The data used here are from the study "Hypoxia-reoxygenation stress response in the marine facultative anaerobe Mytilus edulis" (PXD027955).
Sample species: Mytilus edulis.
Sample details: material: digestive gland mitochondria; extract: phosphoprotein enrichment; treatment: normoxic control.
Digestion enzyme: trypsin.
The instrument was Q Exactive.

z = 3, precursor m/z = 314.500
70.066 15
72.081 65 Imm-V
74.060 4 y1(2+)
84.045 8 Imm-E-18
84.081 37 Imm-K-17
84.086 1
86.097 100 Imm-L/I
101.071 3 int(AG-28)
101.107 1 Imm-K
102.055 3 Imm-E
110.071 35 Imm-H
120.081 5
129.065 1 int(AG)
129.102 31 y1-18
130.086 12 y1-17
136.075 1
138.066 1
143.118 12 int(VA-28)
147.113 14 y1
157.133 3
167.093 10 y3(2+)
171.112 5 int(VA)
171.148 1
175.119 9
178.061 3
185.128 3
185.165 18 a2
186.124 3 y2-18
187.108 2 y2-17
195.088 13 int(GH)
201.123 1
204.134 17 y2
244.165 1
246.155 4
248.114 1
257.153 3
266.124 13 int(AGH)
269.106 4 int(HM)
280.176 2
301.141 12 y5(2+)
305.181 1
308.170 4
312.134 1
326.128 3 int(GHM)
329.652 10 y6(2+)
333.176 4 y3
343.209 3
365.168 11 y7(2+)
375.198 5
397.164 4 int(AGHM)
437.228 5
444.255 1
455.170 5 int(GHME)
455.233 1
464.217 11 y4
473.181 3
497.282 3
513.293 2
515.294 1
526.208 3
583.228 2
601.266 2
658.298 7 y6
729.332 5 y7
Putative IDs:
#1 LVAGHMEGK - 0.99
Calculated monoisotopic mass: 940.4800 Da; Explained intensity: 84%; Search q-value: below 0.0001; From protein: PDP (MEDL_41811, A0A8S3TES0); Location: 78-86; Neutral mass: 940.478 Da; Order not shown by the fragments: L1-V2